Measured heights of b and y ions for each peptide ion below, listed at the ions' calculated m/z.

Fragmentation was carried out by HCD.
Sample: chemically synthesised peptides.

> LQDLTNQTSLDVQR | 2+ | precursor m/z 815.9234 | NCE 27
* 175.119/17 <y1>
* 242.150/61 <b2>
* 303.178/25 <y2>
* 357.177/100 <b3>
* 402.246/36 <y3>
* 470.261/16 <b4>
* 517.273/38 <y4>
* 571.309/10 <b5>
* 581.297/1 <y10^2>
* 630.357/22 <y5>
* 637.839/1 <y11^2>
* 685.352/8 <b6>
* 695.352/3 <y12^2>
* 717.389/53 <y6>
* 759.381/5 <y13^2>
* 813.410/8 <b7>
* 818.437/81 <y7>
* 914.458/3 <b8>
* 946.495/37 <y8>
* 1060.538/71 <y9>
* 1161.586/90 <y10>
* 1229.601/2 <b11>
* 1274.670/26 <y11>
* 1389.697/70 <y12>

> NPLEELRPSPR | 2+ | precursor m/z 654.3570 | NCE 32
* 175.119/45 <y1>
* 212.103/29 <b2>
* 272.172/21 <y2>
* 325.187/42 <b3>
* 363.224/53 <y6^2>
* 427.746/43 <y7^2>
* 454.230/23 <b4>
* 456.257/100 <y4>
* 548.809/20 <y9^2>
* 583.272/19 <b5>
* 597.336/54 <y10^2>
* 696.356/9 <b6>
* 725.442/24 <y6>
* 852.457/35 <b7>
* 854.484/9 <y7>
* 983.527/15 <y8>
* 1036.542/16 <b9>
* 1133.595/10 <b10>

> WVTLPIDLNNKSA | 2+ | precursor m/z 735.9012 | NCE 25
* 177.087/2 <y2>
* 286.155/40 <b2>
* 305.182/2 <y3>
* 387.203/35 <b3>
* 419.225/3 <y4>
* 486.261/13 <y9^2>
* 500.287/9 <b4>
* 533.268/5 <y5>
* 542.803/2 <y10^2>
* 593.327/2 <y11^2>
* 646.352/6 <y6>
* 691.377/3 <b12^2>
* 761.379/6 <y7>
* 825.451/1 <b7>
* 874.463/3 <y8>
* 971.516/100 <y9>
* 1084.600/12 <y10>
* 1185.647/47 <y11>
* 1284.716/3 <y12>

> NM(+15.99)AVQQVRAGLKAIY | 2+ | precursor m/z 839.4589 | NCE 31
* 182.081/18 <y1>
* 262.086/40 <b2>
* 295.165/22 <y2>
* 333.123/46 <b3>
* 494.297/10 <y4>
* 536.272/5 <b10^2>
* 560.250/4 <b5>
* 656.861/18 <b12^2>
* 688.308/5 <b6>
* 692.380/100 <b13^2>
* 735.440/17 <y7>
* 748.922/45 <b14^2>
* 782.437/6 <y14^2>
* 787.377/8 <b7>
* 891.541/18 <y8>
* 943.478/5 <b8>
* 990.609/8 <y9>
* 1071.536/4 <b10>
* 1118.668/14 <y10>
* 1184.620/18 <b11>
* 1246.727/31 <y11>
* 1345.795/12 <y12>
* 1416.832/14 <y13>

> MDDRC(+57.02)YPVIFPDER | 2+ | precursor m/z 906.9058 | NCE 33
* 175.119/20 <y1>
* 304.162/100 <y2>
* 419.188/2 <y3>
* 486.761/2 <y8^2>
* 516.241/9 <y4>
* 518.203/6 <b4>
* 519.213/2 <b8^2>
* 663.310/7 <y5>
* 726.359/28 <y11^2>
* 776.394/4 <y6>
* 783.872/85 <y12^2>
* 841.297/4 <b6>
* 875.462/2 <y7>
* 972.515/19 <y8>
* 1037.418/6 <b8>
* 1135.578/7 <y9>
* 1150.502/8 <b9>
* 1295.609/5 <y10>
* 1297.570/8 <b10>
* 1509.650/39 <b12>
* 1638.693/3 <b13>